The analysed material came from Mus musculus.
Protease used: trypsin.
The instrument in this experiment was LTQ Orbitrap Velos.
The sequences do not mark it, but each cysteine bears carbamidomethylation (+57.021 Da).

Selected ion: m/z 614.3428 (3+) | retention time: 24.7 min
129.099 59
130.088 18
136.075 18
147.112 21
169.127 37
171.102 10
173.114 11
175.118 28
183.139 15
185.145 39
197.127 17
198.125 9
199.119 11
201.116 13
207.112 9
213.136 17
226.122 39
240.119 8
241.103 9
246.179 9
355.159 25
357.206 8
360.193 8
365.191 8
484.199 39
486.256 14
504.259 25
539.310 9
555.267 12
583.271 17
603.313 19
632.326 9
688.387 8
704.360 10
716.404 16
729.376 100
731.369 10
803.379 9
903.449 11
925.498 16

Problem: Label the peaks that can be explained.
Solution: 147.112: y1, 246.179: y2, 504.259: y4, 632.326: y5, 729.376: y6, 365.191: y6(2+), 925.498: y8, 360.193: b3, 603.313: b5, 716.404: b6, 130.088: y1-17, 486.256: y4-18, 355.159: internal PQE, 484.199: internal PQEE, 583.271: internal PQEEV

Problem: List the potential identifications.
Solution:
1. VLM[Oxidation]KDIVTPVPQEEVK: firm, 99%

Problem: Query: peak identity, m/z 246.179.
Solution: That's y2 at m/z 246.179, in other words the last 2 residues (VK), charge 1+.